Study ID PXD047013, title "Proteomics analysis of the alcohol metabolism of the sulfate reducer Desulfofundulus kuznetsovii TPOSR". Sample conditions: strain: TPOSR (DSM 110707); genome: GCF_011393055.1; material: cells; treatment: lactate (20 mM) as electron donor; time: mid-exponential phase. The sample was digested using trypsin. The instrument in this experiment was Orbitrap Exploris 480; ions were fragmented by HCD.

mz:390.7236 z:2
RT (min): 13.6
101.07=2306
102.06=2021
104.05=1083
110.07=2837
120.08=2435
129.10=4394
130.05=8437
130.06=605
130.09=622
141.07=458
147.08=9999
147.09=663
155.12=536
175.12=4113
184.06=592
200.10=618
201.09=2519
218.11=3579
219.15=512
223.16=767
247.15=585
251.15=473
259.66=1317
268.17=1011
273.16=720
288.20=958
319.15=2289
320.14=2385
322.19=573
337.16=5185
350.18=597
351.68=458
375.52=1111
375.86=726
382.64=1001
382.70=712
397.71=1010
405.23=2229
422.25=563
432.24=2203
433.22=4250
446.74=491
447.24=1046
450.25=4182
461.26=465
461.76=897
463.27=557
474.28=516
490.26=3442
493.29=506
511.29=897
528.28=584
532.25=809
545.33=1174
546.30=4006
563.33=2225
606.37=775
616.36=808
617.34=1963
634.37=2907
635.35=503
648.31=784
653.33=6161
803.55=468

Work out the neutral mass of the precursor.
The neutral mass is 779.433 Da, from (m/z − 1.00728) × 2.

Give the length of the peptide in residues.
Residues: 7.

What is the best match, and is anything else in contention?
QAHILAQ
Certainty: 98%
Other contenders: none

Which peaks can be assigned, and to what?
101.07 -> a_1 | 110.07 -> H immonium | 130.05 -> y_1-NH3 | 147.08 -> y_1 | 200.10 -> b_2 | 201.09 -> y_2-NH3 | 218.11 -> y_2 | 223.16 -> internal HI-CO | 251.15 -> internal HI | 273.16 -> b_5-H2O^2+ | 319.15 -> b_3-H2O | 320.14 -> b_3-NH3 | 322.19 -> internal AHI | 337.16 -> b_3 | 422.25 -> a_4 | 432.24 -> b_4-H2O | 433.22 -> b_4-NH3 | 450.25 -> b_4 | 545.33 -> b_5-H2O | 546.30 -> b_5-NH3 | 563.33 -> b_5 | 606.37 -> a_6 | 616.36 -> b_6-H2O | 617.34 -> b_6-NH3 | 634.37 -> b_6

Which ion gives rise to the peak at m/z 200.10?
Assignment for m/z 200.10: b_2, i.e. the first 2 residues (QA), charge 1+.

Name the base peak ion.
m/z 147.08 is assigned as y_1, that is, the last residue (Q), charge 1+.

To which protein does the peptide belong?
Rubredoxin-like domain-containing protein (SAMN02745219_03240, A0A1M6LTJ8, Desulfofundulus thermosubterraneus), residues 88 to 94.